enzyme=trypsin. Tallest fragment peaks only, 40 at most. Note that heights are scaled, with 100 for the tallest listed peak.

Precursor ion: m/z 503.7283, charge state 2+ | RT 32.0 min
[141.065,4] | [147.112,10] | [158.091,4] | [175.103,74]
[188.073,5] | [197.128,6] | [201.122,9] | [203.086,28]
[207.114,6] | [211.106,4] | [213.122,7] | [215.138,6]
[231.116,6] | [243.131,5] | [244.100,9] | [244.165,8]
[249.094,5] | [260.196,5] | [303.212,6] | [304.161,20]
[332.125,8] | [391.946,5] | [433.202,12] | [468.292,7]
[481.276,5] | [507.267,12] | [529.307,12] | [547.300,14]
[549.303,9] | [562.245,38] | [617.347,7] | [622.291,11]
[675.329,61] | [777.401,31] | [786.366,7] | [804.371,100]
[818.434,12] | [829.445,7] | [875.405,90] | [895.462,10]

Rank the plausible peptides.
MAELEEER
Est. probability: 0.99
Next best: n/a

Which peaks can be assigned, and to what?
  304.161 y2 +ER
  433.202 y3 +E
  562.245 y4 +E
  675.329 y5 +L
  804.371 y6 +E
  875.405 y7 +A
  203.086 b2 +MA
  332.125 b3 +E
  158.091 y1-NH3
  786.366 y6-H2O
  215.138 internal EL-CO
  243.131 internal EL

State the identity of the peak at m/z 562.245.
m/z 562.245 = y4; the last 4 residues (EEER), charge 1+.

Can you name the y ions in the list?
y2, y3, y4, y5, y6 and y7.